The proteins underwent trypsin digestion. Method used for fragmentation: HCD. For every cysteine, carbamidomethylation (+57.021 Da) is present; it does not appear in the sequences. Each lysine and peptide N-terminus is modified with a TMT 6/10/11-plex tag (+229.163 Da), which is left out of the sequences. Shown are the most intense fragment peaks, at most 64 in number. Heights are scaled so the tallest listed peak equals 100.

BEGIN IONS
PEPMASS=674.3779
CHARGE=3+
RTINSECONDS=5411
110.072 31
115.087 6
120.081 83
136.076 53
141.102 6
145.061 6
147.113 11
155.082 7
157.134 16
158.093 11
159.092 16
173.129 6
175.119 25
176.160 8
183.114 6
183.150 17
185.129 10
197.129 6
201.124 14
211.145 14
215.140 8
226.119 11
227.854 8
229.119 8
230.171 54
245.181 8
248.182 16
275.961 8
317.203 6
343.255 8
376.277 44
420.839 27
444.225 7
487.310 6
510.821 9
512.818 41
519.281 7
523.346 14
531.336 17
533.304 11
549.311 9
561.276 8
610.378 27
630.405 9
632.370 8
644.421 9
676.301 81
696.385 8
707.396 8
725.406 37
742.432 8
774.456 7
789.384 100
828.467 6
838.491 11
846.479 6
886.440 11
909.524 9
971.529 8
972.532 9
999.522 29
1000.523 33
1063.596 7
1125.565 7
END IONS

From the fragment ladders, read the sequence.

Charge 3+ and m/z 674.3779 put the neutral mass of the precursor at 2020.112 Da.

y series, C-terminal end first, starting from the mass of water plus a proton (19.018):
y1 376.277: +357.259 = K(+229.16)
y2 523.346: +147.069 = F
y3 610.378: +87.032 = S
y4 725.406: +115.028 = D
y5 838.491: +113.085 = L/I
y6 909.524: +71.033 = A
Whole peptide (MH+) minus the last y ion: 1111.60 = an unread stretch

From a start of one proton (1.007), the b ions read from the N-terminal end:
b1 317.203: +316.196 = S with the terminal +229.16
b3 561.276: +244.073 = possibly D + E, or M(+15.99) + P (order not shown)
b4 676.301: +115.025 = D
b5 789.384: +113.083 = L/I
b6 886.440: +97.056 = P
b7 999.522: +113.082 = L/I

Given the precursor mass, the b ion at 999.522 and the y ion at 909.524 break bonds that are 113.08 apart: L/I

Partial sequence: S[gap 244.073]DLPLLALDSFK. Leu and Ile weigh the same, so both are written L.

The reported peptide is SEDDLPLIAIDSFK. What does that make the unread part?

- ED: calculated 244.070, observed 244.073
The peptide's calculated mass is 2020.113 Da.

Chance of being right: 0.99
Fragment assignments: 789.384 (b5) | 120.081 (immonium F) | 676.301 (b4) | 230.171 (tag ion) | 376.277 (y1) | 725.406 (y4) | 1000.523 (b7 13C) | 999.522 (b7) | 610.378 (y3) | 183.150 (LP-CO internal) | 157.134 (IA-CO internal) | 211.145 (LP internal) | 523.346 (y2) | 201.124 (DL-CO internal) | 886.440 (b6) | 838.491 (y5) | 185.129 (IA internal) | 909.524 (y6) | 972.532 (a7 13C) | 561.276 (b3) | 707.396 (y4-H2O) | 229.119 (DL internal) | 971.529 (a7) | 317.203 (b1)